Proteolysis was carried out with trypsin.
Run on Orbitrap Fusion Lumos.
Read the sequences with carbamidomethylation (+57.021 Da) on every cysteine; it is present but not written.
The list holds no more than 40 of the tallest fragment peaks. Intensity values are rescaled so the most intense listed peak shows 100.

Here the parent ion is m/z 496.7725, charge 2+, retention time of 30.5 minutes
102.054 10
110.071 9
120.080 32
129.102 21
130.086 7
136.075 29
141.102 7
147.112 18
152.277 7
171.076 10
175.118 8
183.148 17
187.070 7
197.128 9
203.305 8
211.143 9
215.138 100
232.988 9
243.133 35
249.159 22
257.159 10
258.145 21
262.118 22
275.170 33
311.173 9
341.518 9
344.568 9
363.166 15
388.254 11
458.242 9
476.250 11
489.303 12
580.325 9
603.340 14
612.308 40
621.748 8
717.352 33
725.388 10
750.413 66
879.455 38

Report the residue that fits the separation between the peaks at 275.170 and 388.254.
The residue mass of leucine or isoleucine (L/I) is 113.084, which matches the gap of 113.084.

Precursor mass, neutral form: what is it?
Neutral mass: 991.530 Da; formula: (m/z − 1.00728) × 2.

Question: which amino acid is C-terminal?
The residue is lysine (K).

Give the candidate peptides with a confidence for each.
- LEFNTIQK, probability 0.99

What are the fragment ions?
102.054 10 Imm-E
110.071 9 unknown
120.080 32 Imm-F
129.102 21 y1-H2O
130.086 7 y1-NH3
136.075 29 unknown
141.102 7 unknown
147.112 18 y1
152.277 7 unknown
171.076 10 unknown
175.118 8 unknown
183.148 17 unknown
187.070 7 unknown
197.128 9 unknown
203.305 8 unknown
211.143 9 unknown
215.138 100 a2
232.988 9 unknown
243.133 35 b2
249.159 22 unknown
257.159 10 y2-H2O
258.145 21 y2-NH3
262.118 22 FN internal
275.170 33 y2
311.173 9 unknown
341.518 9 unknown
344.568 9 unknown
363.166 15 FNT internal
388.254 11 y3
458.242 9 unknown
476.250 11 FNTI internal
489.303 12 y4
580.325 9 unknown
603.340 14 y5
612.308 40 unknown
621.748 8 unknown
717.352 33 unknown
725.388 10 unknown
750.413 66 y6
879.455 38 y7

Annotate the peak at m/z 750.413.
The signal at m/z 750.413 corresponds to y6, namely the last 6 residues (FNTIQK), charge 1+.

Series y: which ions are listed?
y1, y2, y3, y4, y5, y6 and y7.

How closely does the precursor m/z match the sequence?
That is an error of -3.4 ppm, since the calculated m/z is 496.7742.

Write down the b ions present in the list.
b2.